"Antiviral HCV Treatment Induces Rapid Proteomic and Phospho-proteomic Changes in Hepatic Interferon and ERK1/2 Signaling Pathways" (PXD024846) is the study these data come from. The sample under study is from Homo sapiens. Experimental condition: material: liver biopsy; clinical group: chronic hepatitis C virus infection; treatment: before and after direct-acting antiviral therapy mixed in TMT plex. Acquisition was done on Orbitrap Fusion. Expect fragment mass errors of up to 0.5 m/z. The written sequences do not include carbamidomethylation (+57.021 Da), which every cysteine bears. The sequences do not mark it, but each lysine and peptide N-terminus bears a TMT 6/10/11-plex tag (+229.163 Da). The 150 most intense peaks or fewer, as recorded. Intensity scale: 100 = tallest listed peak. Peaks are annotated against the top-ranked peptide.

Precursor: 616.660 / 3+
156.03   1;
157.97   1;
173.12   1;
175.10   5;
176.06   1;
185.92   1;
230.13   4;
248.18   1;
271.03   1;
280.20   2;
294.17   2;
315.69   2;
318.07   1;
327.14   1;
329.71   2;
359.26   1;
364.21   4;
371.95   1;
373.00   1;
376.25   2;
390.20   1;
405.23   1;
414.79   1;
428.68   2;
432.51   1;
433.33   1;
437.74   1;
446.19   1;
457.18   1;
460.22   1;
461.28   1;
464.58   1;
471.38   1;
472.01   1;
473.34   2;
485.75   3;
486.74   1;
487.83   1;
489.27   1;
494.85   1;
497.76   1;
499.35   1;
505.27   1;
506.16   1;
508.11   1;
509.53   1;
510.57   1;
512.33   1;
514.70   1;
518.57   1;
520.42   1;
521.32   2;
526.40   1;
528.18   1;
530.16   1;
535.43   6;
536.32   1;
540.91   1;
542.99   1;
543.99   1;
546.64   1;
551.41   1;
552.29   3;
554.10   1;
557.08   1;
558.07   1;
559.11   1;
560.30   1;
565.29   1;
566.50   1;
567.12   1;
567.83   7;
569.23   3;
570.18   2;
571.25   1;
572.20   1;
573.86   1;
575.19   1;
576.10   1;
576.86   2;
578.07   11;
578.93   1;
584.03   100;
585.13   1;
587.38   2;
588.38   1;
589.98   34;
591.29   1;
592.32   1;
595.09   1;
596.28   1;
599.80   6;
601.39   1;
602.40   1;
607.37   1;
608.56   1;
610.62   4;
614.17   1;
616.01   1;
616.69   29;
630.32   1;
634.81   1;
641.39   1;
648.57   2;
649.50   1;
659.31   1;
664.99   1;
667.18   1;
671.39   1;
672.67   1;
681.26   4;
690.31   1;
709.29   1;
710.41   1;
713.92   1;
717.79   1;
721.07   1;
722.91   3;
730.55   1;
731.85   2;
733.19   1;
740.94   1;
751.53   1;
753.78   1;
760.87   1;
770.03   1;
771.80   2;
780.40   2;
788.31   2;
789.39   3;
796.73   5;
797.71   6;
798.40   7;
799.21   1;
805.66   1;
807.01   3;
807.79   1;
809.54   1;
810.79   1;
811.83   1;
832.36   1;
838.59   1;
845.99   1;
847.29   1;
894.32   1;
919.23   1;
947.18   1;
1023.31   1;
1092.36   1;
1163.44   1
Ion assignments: 584.03 prec-H3PO4(3+) | 599.80 b7-H3PO4(2+) | 175.10 y1 | 364.21 b3-H3PO4(2+) | 485.75 b5-H3PO4(2+) | 552.29 y4 | 788.31 b10-H3PO4(2+) | 329.71 b2(2+) | 428.68 b4-H3PO4(2+)
First choice: KAS(ph)ENVEYTLR
Posterior probability: 99%
Elemental formula: C72[13C]8H133N18[15N]2O27P | Organism: Homo sapiens | Stretches of unproven order: K1-A2, S3-E7, Y8-L10